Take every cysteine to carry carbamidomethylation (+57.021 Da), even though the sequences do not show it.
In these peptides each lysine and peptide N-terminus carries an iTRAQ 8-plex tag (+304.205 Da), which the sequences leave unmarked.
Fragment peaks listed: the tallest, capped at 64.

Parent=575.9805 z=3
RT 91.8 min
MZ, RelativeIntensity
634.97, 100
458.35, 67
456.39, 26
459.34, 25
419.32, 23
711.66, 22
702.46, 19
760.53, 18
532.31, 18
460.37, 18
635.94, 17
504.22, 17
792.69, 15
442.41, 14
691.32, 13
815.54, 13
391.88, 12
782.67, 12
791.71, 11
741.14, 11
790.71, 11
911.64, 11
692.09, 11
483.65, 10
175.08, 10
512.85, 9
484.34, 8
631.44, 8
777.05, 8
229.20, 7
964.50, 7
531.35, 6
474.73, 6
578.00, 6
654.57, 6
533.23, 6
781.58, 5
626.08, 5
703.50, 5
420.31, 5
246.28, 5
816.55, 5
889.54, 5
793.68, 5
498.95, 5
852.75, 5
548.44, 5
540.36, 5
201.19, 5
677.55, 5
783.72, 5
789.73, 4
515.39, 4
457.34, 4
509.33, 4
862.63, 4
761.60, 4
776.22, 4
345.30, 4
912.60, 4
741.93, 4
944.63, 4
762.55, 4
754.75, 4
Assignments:
175.08 → y1+
246.28 → y2+
345.30 → y3+
458.35 → y4+
702.46 → y6+
815.54 → y7+
944.63 → y8+
548.44 → y9++
654.57 → y11++
419.32 → b1+
532.31 → b2+
631.44 → b3+
782.67 → b4+
911.64 → b5+
512.85 → b6++
634.97 → b8++
691.32 → b9++
741.14 → b10++
229.20 → y2-NH3+
515.39 → b2-NH3+
420.31 → b1+ isotope
459.34 → y4+ isotope
533.23 → b2+ isotope
703.50 → y6+ isotope
783.72 → b4+ isotope
816.55 → y7+ isotope
912.60 → b5+ isotope
Match: NIVEEIEDLVAR + a sodium ion in place of a proton (+21.982 Da) (site open)
Probability correct: 90%
Source protein: Dolichyl-diphosphooligosaccharide--protein glycosyltransferase subunit 2 (Rpn2, P25235)

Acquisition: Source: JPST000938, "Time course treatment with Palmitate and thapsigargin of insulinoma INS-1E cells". Derived from Rattus rattus. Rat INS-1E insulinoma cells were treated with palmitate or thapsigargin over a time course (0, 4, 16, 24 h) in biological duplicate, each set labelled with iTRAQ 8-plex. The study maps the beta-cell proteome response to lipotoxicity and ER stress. Conditions of this sample: material: INS-1E insulinoma cells; strain: INS-1E. The protease here was trypsin. These are CID spectra acquired on LTQ Orbitrap Velos. MS2 resolution: low (0.5 m/z tolerance).